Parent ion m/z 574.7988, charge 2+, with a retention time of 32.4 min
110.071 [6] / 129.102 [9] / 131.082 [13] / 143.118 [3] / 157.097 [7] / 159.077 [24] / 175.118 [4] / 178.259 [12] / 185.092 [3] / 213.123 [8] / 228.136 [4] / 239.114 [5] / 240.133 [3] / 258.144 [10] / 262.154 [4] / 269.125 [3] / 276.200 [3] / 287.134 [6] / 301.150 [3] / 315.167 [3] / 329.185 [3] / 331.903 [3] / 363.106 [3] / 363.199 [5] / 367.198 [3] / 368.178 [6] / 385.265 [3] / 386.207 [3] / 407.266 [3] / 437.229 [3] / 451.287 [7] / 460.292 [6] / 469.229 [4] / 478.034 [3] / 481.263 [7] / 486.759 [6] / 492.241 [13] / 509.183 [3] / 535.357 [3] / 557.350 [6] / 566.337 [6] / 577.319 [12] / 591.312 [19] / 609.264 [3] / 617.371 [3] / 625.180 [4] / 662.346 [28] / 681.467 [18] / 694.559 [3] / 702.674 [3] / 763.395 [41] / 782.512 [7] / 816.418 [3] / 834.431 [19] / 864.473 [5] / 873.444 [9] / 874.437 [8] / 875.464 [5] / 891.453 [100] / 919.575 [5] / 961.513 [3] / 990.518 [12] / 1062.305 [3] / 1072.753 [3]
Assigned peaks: {"129.102": "VG-CO internal", "131.082": "a2", "157.097": "VG internal", "159.077": "b2", "175.118": "y1", "228.136": "AVG internal", "240.133": "b3-H2O", "258.144": "b3", "262.154": "y2", "301.150": "GATA internal", "315.167": "b4", "363.199": "y3", "386.207": "b5", "437.229": "y9-H2O++", "486.759": "y10-H2O++", "492.241": "y4", "591.312": "y5", "662.346": "y6", "763.395": "y7", "816.418": "y8-H2O", "834.431": "y8", "873.444": "y9-H2O", "891.453": "y9", "990.518": "y10"}
Call: SAVGATAVETSR
Assignment confidence: 99%
Could also be: n/a
Calculated monoisotopic mass: 1147.5833 Da
Mass error: -0.2 ppm
Intensity explained: 63%
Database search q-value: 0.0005
From protein: Ankyrin repeat domain-containing protein SOWAHD (SOWAHD, A6NJG2)
Protein positions: 270-281
Precursor neutral mass: 1147.583 Da
Order taken from the database: S1-A2
Looks chimeric with: VMHTPPVLKK [z=2] - b3 368.178, y6 681.467, y7 782.512, y8 919.575

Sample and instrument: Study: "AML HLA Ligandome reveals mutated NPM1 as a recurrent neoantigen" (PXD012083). The analysed material came from Homo sapiens. Cell lysis, HLA class I capture with W6/32 or HLA-DR capture with L243 on Protein A Sepharose, acetic acid elution, MWCO filtration, C18 StageTip desalting; nanoLC-MS/MS on in-house C18 columns, Orbitrap Elite (patients) or Fusion Lumos (cell lines). Conditions of this sample: clinical group: acute myeloid leukemia; extract: HLA-bound peptides (immunoprecipitation). The peptides were not produced by a protease digestion step. Peptide fragmentation: HCD.